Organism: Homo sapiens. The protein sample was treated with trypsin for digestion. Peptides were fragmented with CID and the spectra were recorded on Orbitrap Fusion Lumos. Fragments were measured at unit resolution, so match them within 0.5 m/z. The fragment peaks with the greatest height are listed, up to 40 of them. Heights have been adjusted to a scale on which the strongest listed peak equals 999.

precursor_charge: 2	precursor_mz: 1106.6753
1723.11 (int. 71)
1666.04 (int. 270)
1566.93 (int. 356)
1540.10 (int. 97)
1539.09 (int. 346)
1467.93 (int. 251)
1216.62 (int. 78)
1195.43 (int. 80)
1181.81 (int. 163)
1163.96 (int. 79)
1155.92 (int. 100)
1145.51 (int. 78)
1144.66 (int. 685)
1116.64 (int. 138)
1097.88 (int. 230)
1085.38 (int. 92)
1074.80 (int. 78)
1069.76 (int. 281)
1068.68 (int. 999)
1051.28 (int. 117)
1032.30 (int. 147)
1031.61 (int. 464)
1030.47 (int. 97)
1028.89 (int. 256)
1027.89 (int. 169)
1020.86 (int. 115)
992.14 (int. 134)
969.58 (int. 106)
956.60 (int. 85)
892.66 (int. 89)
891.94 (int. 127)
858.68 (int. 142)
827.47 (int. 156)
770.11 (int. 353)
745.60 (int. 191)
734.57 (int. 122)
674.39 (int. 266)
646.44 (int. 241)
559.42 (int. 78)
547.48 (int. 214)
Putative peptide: [TMT6plex]-AEEDK[TMT6plex]IPLLVVGNK[TMT6plex] (confidence 99%)
PTMs: a TMT 6/10/11-plex tag on the N-terminus, a TMT 6/10/11-plex tag on K5 and a TMT 6/10/11-plex tag on K14
Calculated monoisotopic mass: 2211.3447 Da
Precursor mass error: -3.9 ppm
Intensity explained: 79%
Bonds covered: 11 of 13
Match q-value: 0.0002
From protein: Ras-related protein Ral-B (RALB, P11234)
Residues: 116-129
Measured neutral mass: 2211.336 Da
Matched peaks:
y3	547.48
b3	559.42
y4	646.44
b4	674.39
b9(2+)	734.57
y5	745.60
y10(2+)	770.11
y11(2+)	827.47
y6	858.68
y12(2+)	891.94
y13(2+)	956.60
b5	1031.61
y8	1068.68
y8+i	1069.76
precursor-H2O(2+)	1097.88
a6	1116.64
b6	1144.66
b6+i	1145.51
y9	1181.81
b9	1467.93
y10	1539.09
y10+i	1540.10
b10	1566.93
b11	1666.04
b12	1723.11